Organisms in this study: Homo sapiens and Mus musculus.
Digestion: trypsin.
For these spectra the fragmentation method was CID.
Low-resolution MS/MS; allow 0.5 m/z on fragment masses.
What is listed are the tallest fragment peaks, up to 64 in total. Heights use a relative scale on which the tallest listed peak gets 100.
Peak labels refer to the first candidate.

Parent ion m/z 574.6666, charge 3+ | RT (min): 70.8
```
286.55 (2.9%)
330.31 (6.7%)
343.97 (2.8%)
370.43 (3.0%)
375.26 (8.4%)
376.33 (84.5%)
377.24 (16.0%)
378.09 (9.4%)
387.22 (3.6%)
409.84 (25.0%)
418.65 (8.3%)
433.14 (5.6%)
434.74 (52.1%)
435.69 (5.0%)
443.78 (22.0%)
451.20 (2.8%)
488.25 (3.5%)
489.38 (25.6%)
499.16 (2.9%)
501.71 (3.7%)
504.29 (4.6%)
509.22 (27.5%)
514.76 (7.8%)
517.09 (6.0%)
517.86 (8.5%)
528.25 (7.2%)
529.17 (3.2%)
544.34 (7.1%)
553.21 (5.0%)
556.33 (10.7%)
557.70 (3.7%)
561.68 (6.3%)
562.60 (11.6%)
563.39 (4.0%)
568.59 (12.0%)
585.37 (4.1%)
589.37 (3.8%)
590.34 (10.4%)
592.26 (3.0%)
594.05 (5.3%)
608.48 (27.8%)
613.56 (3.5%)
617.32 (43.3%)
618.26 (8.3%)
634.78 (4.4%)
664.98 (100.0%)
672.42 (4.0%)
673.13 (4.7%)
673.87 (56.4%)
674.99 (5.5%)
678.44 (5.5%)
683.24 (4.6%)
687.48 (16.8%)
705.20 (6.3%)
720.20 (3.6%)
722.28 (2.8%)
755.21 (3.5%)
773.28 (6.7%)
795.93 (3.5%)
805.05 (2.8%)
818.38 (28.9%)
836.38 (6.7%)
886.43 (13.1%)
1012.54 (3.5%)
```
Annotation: 376.33: y1 +K(+229.16) | 489.38: y2 +L | 590.34: y3 +T | 836.38: y5 +MD | 418.65: y5 2+ | 544.34: b3 +(+229.16)-NVT | 672.42: b4 +Q | 773.28: b5 +T | 886.43: b6 +L | 443.78: b6 2+ | 509.22: b7 2+ +M | 617.32: b9 2+ +DT | 673.87: b10 2+ +L | 687.48: y4-H2O | 409.84: y5-H2O 2+ | 434.74: b6-H2O 2+ | 608.48: b9-H2O 2+ | 664.98: b10-H2O 2+ | 377.24: y1 isotope
Sequences that fit: {"(+229.16)-NVTQTLMDTLK(+229.16)": 0.99}
Modified residues: a TMT 6/10/11-plex tag on the N-terminus and a TMT 6/10/11-plex tag on K11
Monoisotopic mass: 1720.9799 Da
Precursor error: -1.1 ppm
Share of listed intensity explained: 68%
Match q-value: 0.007
From protein: Rab3 GTPase-activating protein non-catalytic subunit (Rab3gap2, Q8BMG7)
Organism: Mus musculus
Neutral mass: 1720.978 Da
Stretches of unproven order: N1-T3